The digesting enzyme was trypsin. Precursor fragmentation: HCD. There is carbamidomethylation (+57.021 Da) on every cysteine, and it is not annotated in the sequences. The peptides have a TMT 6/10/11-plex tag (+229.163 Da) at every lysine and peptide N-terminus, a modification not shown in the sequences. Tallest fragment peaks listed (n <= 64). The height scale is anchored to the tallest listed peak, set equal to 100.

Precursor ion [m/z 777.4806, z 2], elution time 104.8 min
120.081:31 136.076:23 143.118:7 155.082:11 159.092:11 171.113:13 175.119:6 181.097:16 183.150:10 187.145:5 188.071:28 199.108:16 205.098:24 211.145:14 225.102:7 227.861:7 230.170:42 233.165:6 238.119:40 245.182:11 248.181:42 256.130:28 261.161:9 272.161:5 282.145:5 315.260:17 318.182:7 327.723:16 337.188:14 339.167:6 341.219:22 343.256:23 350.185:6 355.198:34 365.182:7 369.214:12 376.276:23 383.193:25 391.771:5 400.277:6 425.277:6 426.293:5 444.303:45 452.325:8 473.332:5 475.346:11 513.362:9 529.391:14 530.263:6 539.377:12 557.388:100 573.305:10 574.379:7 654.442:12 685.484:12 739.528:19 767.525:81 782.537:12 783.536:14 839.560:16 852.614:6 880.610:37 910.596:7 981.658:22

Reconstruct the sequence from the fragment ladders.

For precursor m/z 777.4806 and charge 2+: neutral mass 1552.947 Da.

Series: y; read from: C-terminus; start: water plus a proton (19.018):
y1 205.098: +186.080 = W
y2 318.182: +113.084 = L/I
y(n) 573.305: +255.123 = unidentified residues
The gap from the last y ion to the whole peptide (MH+) is 980.65, which corresponds to unidentified residues

Series: b; read from: N-terminus; start: a proton (1.007):
b1 343.256: +342.249 = L/I with the terminal +229.16
b2 444.303: +101.047 = T
b3 557.388: +113.085 = L/I
b4 654.442: +97.054 = P
b5 767.525: +113.083 = L/I
b6 880.610: +113.085 = L/I
b7 981.658: +101.048 = T

Sequence with mass gaps: LTLPLLT<gap 255.123>LW. Leu and Ile weigh the same, so both are written L.

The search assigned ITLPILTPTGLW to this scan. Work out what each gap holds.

The gap of 255.123 is PTG, calculated 255.122.
The peptide's calculated mass is 1552.943 Da.

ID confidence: near certain, 99%
Peaks accounted for: 159.092 -> immonium W | 205.098 -> y1 | 230.170 -> whole tag | 238.119 -> internal PTG-H2O | 256.130 -> internal PTG | 272.161 -> internal TGL | 315.260 -> a1 | 318.182 -> y2 | 343.256 -> b1 | 369.214 -> internal PTGL | 425.277 -> internal TLPI | 426.293 -> b2-H2O | 444.303 -> b2 | 529.391 -> a3 | 539.377 -> b3-H2O | 557.388 -> b3 | 573.305 -> y5 | 654.442 -> b4 | 739.528 -> a5 | 767.525 -> b5 | 852.614 -> a6 | 880.610 -> b6 | 981.658 -> b7